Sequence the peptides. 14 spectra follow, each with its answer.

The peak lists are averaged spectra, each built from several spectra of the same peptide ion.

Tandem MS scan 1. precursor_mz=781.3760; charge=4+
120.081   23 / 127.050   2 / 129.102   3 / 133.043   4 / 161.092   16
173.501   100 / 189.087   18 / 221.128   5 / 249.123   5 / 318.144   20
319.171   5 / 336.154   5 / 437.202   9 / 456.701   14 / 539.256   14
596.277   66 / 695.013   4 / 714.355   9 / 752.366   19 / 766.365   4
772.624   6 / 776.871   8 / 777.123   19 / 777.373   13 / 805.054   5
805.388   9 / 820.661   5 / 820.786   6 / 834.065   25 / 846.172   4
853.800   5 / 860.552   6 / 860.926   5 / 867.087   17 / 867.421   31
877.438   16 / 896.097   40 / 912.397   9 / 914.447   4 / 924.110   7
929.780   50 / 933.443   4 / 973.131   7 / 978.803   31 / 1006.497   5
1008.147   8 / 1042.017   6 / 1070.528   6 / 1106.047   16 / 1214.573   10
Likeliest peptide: TSFTSVSRSGGGGGGGFGRVSLAGAC(+57.02)GVGGYGSR
Match confidence: 0.90
Runners-up: n/a
Formula: C129H204N44O45S; Matched intensity: 73%
Ion assignments: 319.171 y(3), 539.256 y(5), 596.277 y(6), 752.366 y(8), 912.397 y(9), 456.701 y(9)++, 914.447 y(19)++, 805.054 y(27)+++, 834.065 y(28)+++, 867.087 y(29)+++, 896.097 y(30)+++, 929.780 y(31)+++, 978.803 y(32)+++, 189.087 b(2), 336.154 b(3), 437.202 b(4), 1006.497 b(22)++, 1042.017 b(23)++, 695.013 b(23)+++, 1070.528 b(24)++, 1106.047 b(25)++, 1214.573 b(27)++, 318.144 b(3)-H2O, 161.092 a(2), 776.871 prec-H2O++++, 777.123 prec-NH3++++, 221.128 internal FT-CO, 249.123 internal FT, 120.081 F immonium, 133.043 C(cam) immonium, 777.373 prec-NH3++++ isotope, 805.388 y(27)+++ isotope, 867.421 y(29)+++ isotope

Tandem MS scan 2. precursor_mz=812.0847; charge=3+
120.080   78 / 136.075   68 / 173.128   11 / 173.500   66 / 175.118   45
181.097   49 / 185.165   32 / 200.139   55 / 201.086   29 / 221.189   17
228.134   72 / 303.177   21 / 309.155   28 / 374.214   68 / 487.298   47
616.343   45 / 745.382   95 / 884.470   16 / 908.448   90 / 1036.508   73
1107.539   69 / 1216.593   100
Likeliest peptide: C(+57.02)LDLGSIIAEVRAQYEEIAQR
Match confidence: 0.90
Runners-up: n/a
Formula: C104H172N30O35S; Matched intensity: 55%
Ion assignments: 175.118 y(1), 303.177 y(2), 374.214 y(3), 487.298 y(4), 616.343 y(5), 745.382 y(6), 908.448 y(7), 1036.508 y(8), 1107.539 y(9), 201.086 internal AE, 136.075 Y immonium

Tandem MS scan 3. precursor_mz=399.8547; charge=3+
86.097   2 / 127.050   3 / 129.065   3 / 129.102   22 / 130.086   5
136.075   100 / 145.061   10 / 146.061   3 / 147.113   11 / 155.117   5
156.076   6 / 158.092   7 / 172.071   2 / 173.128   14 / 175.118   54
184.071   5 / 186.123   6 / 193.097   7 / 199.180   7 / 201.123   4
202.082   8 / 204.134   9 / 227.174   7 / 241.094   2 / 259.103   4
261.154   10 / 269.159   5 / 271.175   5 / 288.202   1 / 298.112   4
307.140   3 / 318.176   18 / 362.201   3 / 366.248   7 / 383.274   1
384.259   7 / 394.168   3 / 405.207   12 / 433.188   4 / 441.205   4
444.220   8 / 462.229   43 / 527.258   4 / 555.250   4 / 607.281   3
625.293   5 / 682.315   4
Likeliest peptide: GGSISGGGYGSGGGK
Match confidence: 0.99
Runners-up: n/a
Formula: C48H76N16O20; Matched intensity: 69%
Ion assignments: 147.113 y(1), 204.134 y(2), 261.154 y(3), 318.176 y(4), 405.207 y(5), 462.229 y(6), 625.293 y(7), 682.315 y(8), 202.082 b(3), 129.102 y(1)-H2O, 130.086 y(1)-NH3, 186.123 y(2)-H2O, 444.220 y(6)-H2O, 607.281 y(7)-H2O, 433.188 y(11)-H2O++, 184.071 b(3)-H2O, 441.205 b(6)-H2O, 555.250 b(8)-H2O, 127.050 internal GS-H2O, 145.061 internal GS, 172.071 internal GGG, 173.128 internal SI-CO, 201.123 internal SI, 259.103 internal SGGG, 86.097 L/I immonium, 136.075 Y immonium, 146.061 internal GS isotope

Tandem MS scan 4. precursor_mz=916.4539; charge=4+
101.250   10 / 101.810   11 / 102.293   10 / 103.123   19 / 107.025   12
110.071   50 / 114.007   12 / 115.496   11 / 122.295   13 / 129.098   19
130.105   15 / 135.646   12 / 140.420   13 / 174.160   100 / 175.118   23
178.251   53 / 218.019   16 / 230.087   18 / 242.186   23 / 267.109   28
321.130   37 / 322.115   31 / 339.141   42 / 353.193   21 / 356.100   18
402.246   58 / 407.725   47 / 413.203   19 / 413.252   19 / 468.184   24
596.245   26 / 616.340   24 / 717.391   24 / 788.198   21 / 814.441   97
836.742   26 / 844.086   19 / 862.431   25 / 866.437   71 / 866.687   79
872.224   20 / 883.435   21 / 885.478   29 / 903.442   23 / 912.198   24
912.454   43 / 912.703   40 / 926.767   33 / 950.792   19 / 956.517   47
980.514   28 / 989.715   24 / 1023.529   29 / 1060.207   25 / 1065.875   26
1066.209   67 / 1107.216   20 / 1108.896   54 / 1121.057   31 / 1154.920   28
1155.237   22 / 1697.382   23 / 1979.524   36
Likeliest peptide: SNHEQEVNTLRC(+57.02)QLGDRLNVEVDAAPTVDLNR
Match confidence: 0.90
Runners-up: n/a
Formula: C150H248N50O55S; Matched intensity: 44%
Ion assignments: 175.118 y(1), 402.246 y(3), 616.340 y(5), 717.391 y(6), 814.441 y(7), 407.725 y(7)++, 885.478 y(8), 956.517 y(9), 1065.875 y(28)+++, 1108.896 y(29)+++, 339.141 b(3), 468.184 b(4), 596.245 b(5), 321.130 b(3)-H2O, 322.115 b(3)-NH3, 912.198 prec-NH3++++, 413.203 internal PTVD, 110.071 H immonium, 912.454 prec-NH3++++ isotope, 912.703 prec-NH3++++ 2nd isotope, 1066.209 y(28)+++ isotope

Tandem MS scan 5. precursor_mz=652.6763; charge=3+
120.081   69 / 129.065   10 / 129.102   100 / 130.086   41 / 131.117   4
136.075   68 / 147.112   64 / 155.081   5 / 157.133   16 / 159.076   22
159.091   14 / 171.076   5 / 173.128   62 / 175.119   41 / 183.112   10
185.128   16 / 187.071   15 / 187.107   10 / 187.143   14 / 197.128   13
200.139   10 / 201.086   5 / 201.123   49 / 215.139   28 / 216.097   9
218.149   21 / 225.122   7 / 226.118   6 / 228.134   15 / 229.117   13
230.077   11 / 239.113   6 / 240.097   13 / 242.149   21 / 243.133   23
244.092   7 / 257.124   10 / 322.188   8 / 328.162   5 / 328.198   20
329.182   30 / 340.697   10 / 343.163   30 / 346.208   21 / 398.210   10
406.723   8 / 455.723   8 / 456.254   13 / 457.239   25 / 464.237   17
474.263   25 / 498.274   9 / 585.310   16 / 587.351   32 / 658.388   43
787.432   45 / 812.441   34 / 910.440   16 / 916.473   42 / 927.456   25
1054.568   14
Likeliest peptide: DARNKLNDLEEALQQAK
Match confidence: 0.99
Runners-up: n/a
Formula: C81H138N26O30; Matched intensity: 71%
Ion assignments: 147.112 y(1), 218.149 y(2), 346.208 y(3), 474.263 y(4), 587.351 y(5), 658.388 y(6), 787.432 y(7), 916.473 y(8), 187.071 b(2), 585.310 b(5), 812.441 b(7), 406.723 b(7)++, 927.456 b(8), 464.237 b(8)++, 129.102 y(1)-H2O, 130.086 y(1)-NH3, 200.139 y(2)-H2O, 201.123 y(2)-NH3, 328.198 y(3)-H2O, 329.182 y(3)-NH3, 456.254 y(4)-H2O, 457.239 y(4)-NH3, 340.697 b(6)-H2O++, 398.210 b(7)-NH3++, 910.440 b(8)-NH3, 455.723 b(8)-NH3++, 159.076 a(2), 157.133 internal AL-CO, 185.128 internal AL, 201.086 internal EA, 215.139 internal LE-CO, 225.122 internal LE-H2O, 228.134 internal LN, 229.117 internal DL, 230.077 internal ND, 242.149 internal LQ, 243.133 internal LE, 257.124 internal QQ, 328.162 internal QQA, 343.163 internal LND

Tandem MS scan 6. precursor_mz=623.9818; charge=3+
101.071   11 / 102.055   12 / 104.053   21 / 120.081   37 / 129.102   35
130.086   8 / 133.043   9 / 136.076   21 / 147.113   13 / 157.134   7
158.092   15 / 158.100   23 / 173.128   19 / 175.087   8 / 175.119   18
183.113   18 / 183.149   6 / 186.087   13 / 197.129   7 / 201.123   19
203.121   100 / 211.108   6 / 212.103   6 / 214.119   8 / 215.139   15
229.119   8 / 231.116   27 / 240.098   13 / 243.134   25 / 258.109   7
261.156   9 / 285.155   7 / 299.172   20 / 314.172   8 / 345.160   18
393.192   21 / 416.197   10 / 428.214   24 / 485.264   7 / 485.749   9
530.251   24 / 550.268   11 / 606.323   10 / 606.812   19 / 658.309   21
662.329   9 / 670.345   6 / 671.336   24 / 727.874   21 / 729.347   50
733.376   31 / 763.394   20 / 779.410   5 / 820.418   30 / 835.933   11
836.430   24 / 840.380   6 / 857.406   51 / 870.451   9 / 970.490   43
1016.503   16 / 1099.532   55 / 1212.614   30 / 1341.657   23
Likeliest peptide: MVNALEIELQAQHSMR
Match confidence: 0.99
Runners-up: n/a
Formula: C78H132N24O25S2; Matched intensity: 64%
Ion assignments: 175.119 y(1), 393.192 y(3), 530.251 y(4), 729.347 y(6), 857.406 y(7), 970.490 y(8), 485.749 y(8)++, 1099.532 y(9), 550.268 y(9)++, 606.812 y(10)++, 1341.657 y(11), 671.336 y(11)++, 727.874 y(12)++, 763.394 y(13)++, 820.418 y(14)++, 231.116 b(2), 345.160 b(3), 416.197 b(4), 158.092 y(1)-NH3, 840.380 y(7)-NH3, 662.329 y(11)-H2O++, 203.121 a(2), 186.087 internal NA, 214.119 internal VN, 215.139 internal LE-CO, 243.134 internal LE, 285.155 internal VNA, 299.172 internal NAL, 314.172 internal ALE, 428.214 internal NALE, 485.264 internal LEIE, 101.071 Q immonium, 102.055 E immonium, 104.053 M immonium

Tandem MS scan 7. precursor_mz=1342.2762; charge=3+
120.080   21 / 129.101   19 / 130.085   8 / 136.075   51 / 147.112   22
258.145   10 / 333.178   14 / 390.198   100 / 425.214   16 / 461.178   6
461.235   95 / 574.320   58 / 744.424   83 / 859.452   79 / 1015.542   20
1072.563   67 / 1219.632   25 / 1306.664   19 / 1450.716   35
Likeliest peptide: LGSAGGLGSTLGGSSYSSC(+57.02)YSFGSGGGYGSSFGGVDGLLAGGEK
Match confidence: 0.90
Runners-up: n/a
Formula: C172H258N46O64S; Matched intensity: 99%
Ion assignments: 147.112 y(1), 333.178 y(3), 390.198 y(4), 461.235 y(5), 574.320 y(6), 744.424 y(8), 859.452 y(9), 1015.542 y(11), 1072.563 y(12), 1219.632 y(13), 1306.664 y(14), 1450.716 y(16), 258.145 b(3), 129.101 y(1)-H2O, 130.085 y(1)-NH3, 425.214 b(6)-H2O, 120.080 F immonium, 136.075 Y immonium

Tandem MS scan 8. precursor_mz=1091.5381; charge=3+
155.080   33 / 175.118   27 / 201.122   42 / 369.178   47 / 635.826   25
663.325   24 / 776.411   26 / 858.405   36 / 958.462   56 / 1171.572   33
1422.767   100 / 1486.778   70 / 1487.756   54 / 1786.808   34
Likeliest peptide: DLRNVSTGDVNVEMNAAPGVDLTQLLNNM(+15.99)R
Match confidence: 0.90
Runners-up: n/a
Formula: C134H226N42O49S2; Matched intensity: 85%
Ion assignments: 175.118 y(1), 663.325 y(5), 776.411 y(6), 1486.778 y(13), 958.462 b(9), 1171.572 b(11), 635.826 b(12)++, 858.405 b(16)++, 1422.767 y(13)-CH4SO, 201.122 a(2), 155.080 internal PG, 369.178 internal PGVD

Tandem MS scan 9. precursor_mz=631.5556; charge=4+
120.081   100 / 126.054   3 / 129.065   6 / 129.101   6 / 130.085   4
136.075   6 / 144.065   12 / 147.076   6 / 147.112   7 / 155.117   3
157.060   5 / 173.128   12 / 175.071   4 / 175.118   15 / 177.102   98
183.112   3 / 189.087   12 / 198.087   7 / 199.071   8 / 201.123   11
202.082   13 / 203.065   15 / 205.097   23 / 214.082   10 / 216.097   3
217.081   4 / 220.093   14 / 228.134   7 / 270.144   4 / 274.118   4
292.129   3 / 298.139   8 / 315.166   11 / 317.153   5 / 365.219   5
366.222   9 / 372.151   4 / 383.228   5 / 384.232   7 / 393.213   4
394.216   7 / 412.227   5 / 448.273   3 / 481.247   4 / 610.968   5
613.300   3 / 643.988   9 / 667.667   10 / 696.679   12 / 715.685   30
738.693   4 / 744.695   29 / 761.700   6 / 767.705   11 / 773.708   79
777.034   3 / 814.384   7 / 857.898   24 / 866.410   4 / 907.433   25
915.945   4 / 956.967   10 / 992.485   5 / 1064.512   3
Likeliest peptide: GFSSGSAVVSGGSRRSTSSFSC(+57.02)LSR
Match confidence: 0.90
Runners-up: n/a
Formula: C102H167N35O38S; Matched intensity: 74%
Ion assignments: 175.118 y(1), 866.410 y(16)++, 915.945 y(17)++, 610.968 y(17)+++, 643.988 y(18)+++, 667.667 y(19)+++, 696.679 y(20)+++, 715.685 y(21)+++, 744.695 y(22)+++, 773.708 y(23)+++, 205.097 b(2), 292.129 b(3), 814.384 y(15)-NH3++, 857.898 y(16)-NH3++, 907.433 y(17)-NH3++, 956.967 y(18)-NH3++, 992.485 y(19)-NH3++, 1064.512 y(21)-NH3++, 274.118 b(3)-H2O, 177.102 a(2), 147.076 internal SS-CO, 157.060 internal SS-H2O, 173.128 internal LS-CO, 175.071 internal SS, 183.112 internal LS-H2O, 189.087 internal ST, 198.087 internal GSA-H2O, 201.123 internal LS, 202.082 internal SGG, 216.097 internal GSA, 315.166 internal GSAV, 120.081 F immonium

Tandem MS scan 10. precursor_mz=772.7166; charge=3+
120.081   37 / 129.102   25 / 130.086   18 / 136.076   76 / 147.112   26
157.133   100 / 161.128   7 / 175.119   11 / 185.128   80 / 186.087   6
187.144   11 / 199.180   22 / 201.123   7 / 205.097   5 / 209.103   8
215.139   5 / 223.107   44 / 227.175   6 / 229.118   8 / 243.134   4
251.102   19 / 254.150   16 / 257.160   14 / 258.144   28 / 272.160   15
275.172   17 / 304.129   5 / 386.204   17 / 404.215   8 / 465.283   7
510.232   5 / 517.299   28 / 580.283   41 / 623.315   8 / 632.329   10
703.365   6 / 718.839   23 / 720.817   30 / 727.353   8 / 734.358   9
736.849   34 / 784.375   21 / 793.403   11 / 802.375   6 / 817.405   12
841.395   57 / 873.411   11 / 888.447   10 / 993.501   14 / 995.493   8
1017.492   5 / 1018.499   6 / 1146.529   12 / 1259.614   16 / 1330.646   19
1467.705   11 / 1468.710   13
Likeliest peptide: LASYLDSVHALEEANADLEQK
Match confidence: 0.99
Runners-up: n/a
Formula: C100H158N26O37; Matched intensity: 64%
Ion assignments: 147.112 y(1), 275.172 y(2), 404.215 y(3), 517.299 y(4), 632.329 y(5), 703.365 y(6), 817.405 y(7), 888.447 y(8), 1017.492 y(9), 1146.529 y(10), 1259.614 y(11), 1330.646 y(12), 1467.705 y(13), 734.358 y(13)++, 185.128 b(2), 272.160 b(3), 129.102 y(1)-H2O, 130.086 y(1)-NH3, 257.160 y(2)-H2O, 258.144 y(2)-NH3, 386.204 y(3)-H2O, 254.150 b(3)-H2O, 157.133 a(2), 186.087 internal AN, 201.123 internal LD-CO, 209.103 internal HA, 215.139 internal LE-CO, 223.107 internal SY-CO, 229.118 internal LD, 243.134 internal LE, 251.102 internal SY, 136.076 Y immonium, 1018.499 y(9) isotope, 1468.710 y(13) isotope

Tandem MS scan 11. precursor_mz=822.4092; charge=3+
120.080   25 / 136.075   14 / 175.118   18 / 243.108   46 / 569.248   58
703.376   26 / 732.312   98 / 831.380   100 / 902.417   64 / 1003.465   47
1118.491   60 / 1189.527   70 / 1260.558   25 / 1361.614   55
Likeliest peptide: NQFSLKLSSVTAADTAVYYC(+57.02)AR
Match confidence: 0.99
Runners-up: n/a
Formula: C108H169N29O35S; Matched intensity: 96%
Ion assignments: 175.118 y(1), 569.248 y(4), 732.312 y(5), 831.380 y(6), 902.417 y(7), 1003.465 y(8), 1118.491 y(9), 1189.527 y(10), 1260.558 y(11), 1361.614 y(12), 243.108 b(2), 120.080 F immonium, 136.075 Y immonium

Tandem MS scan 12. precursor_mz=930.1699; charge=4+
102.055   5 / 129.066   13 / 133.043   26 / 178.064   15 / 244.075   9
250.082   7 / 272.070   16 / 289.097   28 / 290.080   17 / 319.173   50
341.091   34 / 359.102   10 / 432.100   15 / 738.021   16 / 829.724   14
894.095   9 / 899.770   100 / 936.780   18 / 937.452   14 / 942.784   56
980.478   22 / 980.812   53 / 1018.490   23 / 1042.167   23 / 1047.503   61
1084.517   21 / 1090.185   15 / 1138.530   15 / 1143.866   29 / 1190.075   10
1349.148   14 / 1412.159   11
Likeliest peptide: EC(+57.02)C(+57.02)QSNLEPLFEGYIETLRREAEC(+57.02)VEADSGR
Match confidence: 0.90
Runners-up: n/a
Formula: C153H241N45O57S3; Matched intensity: 67%
Ion assignments: 319.173 y(3), 829.724 y(21)+++, 1349.148 y(23)++, 899.770 y(23)+++, 942.784 y(24)+++, 980.478 y(25)+++, 1018.490 y(26)+++, 1047.503 y(27)+++, 1090.185 y(28)+++, 290.080 b(2), 272.070 b(2)-H2O, 432.100 b(3)-H2O, 102.055 a(1), 289.097 internal C(+57.02)Q, 133.043 C(cam) immonium, 980.812 y(25)+++ isotope

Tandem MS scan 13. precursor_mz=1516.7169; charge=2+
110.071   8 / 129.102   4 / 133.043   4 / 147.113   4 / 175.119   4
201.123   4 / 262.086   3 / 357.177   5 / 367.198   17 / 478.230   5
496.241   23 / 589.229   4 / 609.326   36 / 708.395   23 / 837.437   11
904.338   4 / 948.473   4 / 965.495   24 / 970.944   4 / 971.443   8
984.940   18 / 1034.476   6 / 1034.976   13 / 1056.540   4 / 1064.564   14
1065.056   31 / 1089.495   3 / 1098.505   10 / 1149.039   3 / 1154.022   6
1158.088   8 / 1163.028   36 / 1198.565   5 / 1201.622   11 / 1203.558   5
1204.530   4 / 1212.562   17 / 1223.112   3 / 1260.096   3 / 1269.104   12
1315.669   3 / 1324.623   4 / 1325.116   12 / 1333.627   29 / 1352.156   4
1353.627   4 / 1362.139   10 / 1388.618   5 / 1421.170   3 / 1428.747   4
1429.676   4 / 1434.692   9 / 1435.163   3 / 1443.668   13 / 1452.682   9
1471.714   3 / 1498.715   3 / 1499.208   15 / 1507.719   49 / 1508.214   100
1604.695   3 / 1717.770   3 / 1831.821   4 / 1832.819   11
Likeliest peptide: EAEC(+57.02)VEADSGRLASELNHVQEVLEGYK
Match confidence: 0.99
Runners-up: n/a
Formula: C127H202N36O48S; Matched intensity: 87%
Ion assignments: 147.113 y(1), 367.198 y(3), 496.241 y(4), 609.326 y(5), 708.395 y(6), 837.437 y(7), 965.495 y(8), 1064.564 y(9), 1201.622 y(10), 1315.669 y(11), 1428.747 y(12), 1065.056 y(19)++, 1158.088 y(21)++, 1352.156 y(24)++, 589.229 b(5), 904.338 b(8), 1388.618 b(13), 1604.695 b(15), 1717.770 b(16), 1831.821 b(17), 984.940 b(18)++, 1034.476 b(19)++, 1098.505 b(20)++, 1163.028 b(21)++, 1212.562 b(22)++, 1269.104 b(23)++, 1333.627 b(24)++, 1362.139 b(25)++, 1443.668 b(26)++, 129.102 y(1)-H2O, 478.230 y(4)-H2O, 948.473 y(8)-NH3, 1056.540 y(19)-NH3++, 1089.495 b(20)-H2O++, 1154.022 b(21)-H2O++, 1203.558 b(22)-H2O++, 1260.096 b(23)-H2O++, 1324.623 b(24)-H2O++, 1325.116 b(24)-NH3++, 1353.627 b(25)-NH3++, 1435.163 b(26)-NH3++, 1507.719 prec-H2O++, 1508.214 prec-NH3++, 357.177 internal ELN, 110.071 H immonium, 133.043 C(cam) immonium, 1034.976 b(19)++ isotope

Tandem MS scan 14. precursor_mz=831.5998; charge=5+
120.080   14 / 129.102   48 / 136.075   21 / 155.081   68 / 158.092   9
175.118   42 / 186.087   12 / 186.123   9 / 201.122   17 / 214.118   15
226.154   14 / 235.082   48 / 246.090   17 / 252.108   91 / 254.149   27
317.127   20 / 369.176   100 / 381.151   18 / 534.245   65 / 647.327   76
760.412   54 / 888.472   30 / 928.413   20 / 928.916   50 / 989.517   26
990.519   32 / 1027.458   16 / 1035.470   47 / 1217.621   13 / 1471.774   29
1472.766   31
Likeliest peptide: NHEEEMKDLRNVSTGDVNVEMNAAPGVDLTQLLNNMR
Match confidence: 0.90
Runners-up: n/a
Formula: C170H281N53O62S3; Matched intensity: 73%
Ion assignments: 175.118 y(1), 534.245 y(4), 647.327 y(5), 760.412 y(6), 888.472 y(7), 989.517 y(8), 1217.621 y(10), 252.108 b(2), 381.151 b(3), 928.413 b(16)++, 158.092 y(1)-NH3, 235.082 b(2)-NH3, 155.081 internal PG, 186.087 internal NA, 186.123 internal NV-CO, 214.118 internal NV, 246.090 internal MN, 254.149 internal PGV, 317.127 internal MNA, 369.176 internal PGVD, 990.519 y(8) isotope

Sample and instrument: Organism(s): Homo sapiens. Peptides were fragmented with HCD.